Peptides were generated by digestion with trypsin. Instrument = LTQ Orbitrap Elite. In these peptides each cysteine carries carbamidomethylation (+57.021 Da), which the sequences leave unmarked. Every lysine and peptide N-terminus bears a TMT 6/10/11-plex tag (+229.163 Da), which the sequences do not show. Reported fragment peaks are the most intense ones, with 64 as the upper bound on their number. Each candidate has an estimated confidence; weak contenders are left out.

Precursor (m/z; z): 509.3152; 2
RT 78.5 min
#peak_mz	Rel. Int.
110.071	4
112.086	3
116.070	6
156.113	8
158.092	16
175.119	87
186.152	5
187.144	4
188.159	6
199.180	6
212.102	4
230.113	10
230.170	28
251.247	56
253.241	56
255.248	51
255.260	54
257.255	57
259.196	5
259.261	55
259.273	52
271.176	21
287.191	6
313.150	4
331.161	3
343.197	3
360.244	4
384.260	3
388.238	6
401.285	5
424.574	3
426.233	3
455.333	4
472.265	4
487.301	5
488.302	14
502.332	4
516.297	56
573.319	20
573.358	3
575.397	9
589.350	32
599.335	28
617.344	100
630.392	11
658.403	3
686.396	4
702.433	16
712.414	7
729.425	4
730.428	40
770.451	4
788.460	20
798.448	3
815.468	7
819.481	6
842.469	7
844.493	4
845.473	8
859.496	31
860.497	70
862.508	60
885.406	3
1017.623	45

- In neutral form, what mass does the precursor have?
  Evaluating 2 × (m/z − 1.00728) gives 1016.616 Da.

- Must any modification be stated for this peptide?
  No.

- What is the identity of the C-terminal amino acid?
  The residue is arginine (R).

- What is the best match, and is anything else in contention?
  GTGATLLR
Confidence in the match: 98%
Other contenders: -

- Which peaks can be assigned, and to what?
  112.086 imm. R-NH3; 158.092 y1-NH3; 175.119 y1; 212.102 internal-TGA-H2O; 230.113 internal-TGA; 230.170 intact tag; 259.196 a1; 271.176 y2-NH3; 287.191 b1; 331.161 internal-TGAT; 343.197 internal-GATL; 360.244 a2; 384.260 y3-NH3; 388.238 b2; 401.285 y3; 488.302 a4; 502.332 y4; 516.297 b4; 589.350 a5; 599.335 b5-H2O; 617.344 b5; 630.392 y6; 702.433 a6; 712.414 b6-H2O; 730.428 b6; 1017.623 prec

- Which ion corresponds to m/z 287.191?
  You are looking at b1 at m/z 287.191, which corresponds to the first residue (G), charge 1+.